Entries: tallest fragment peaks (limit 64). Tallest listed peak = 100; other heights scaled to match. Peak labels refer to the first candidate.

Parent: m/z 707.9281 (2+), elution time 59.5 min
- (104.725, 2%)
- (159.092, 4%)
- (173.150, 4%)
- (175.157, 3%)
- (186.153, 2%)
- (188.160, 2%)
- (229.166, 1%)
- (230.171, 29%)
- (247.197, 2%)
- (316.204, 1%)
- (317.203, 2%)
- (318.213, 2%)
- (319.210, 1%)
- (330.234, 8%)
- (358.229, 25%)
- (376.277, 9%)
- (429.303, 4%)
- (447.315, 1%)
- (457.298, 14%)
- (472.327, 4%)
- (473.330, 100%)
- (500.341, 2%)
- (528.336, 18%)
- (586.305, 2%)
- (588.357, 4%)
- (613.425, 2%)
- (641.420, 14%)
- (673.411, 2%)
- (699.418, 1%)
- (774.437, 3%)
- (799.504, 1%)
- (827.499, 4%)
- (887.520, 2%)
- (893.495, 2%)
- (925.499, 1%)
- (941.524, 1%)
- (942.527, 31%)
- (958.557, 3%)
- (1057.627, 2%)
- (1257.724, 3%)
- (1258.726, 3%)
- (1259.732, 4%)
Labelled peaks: [(159.092, "W immonium"), (230.171, "whole tag"), (330.234, "a(1)"), (358.229, "b(1)"), (376.277, "y(1)"), (429.303, "a(2)"), (457.298, "b(2)"), (473.330, "y(2)"), (500.341, "a(3)"), (528.336, "b(3)"), (588.357, "y(3)"), (613.425, "a(4)"), (641.420, "b(4)"), (699.418, "precursor-NH3^2"), (774.437, "y(4)"), (799.504, "a(5)"), (827.499, "b(5)"), (887.520, "y(5)"), (925.499, "b(6)-NH3"), (941.524, "y(6)-NH3"), (942.527, "b(6)"), (958.557, "y(6)"), (1057.627, "y(7)")]
Candidate: [TMT6plex]-QVALWDPK[TMT6plex]
Confidence in the match: 99%
Molecular formula: C61[13C]8H109N13[15N]2O16
Precursor error: +2.2 ppm
Intensity explained: 88%
Bonds covered: 7 of 7
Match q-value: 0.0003
Protein's organism: Oreochromis niloticus
Observed mass: 1413.842 Da

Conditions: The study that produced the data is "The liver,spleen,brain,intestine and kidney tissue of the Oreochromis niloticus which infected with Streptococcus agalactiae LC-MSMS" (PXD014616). In terms of species, the sample is from Oreochromis niloticus niloticus. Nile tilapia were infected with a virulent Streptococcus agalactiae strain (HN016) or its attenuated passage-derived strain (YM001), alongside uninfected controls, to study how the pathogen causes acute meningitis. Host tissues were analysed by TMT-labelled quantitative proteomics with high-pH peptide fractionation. Peptides were produced with trypsin as the protease. The mass spectrometer used was Q Exactive, with HCD as the fragmentation method.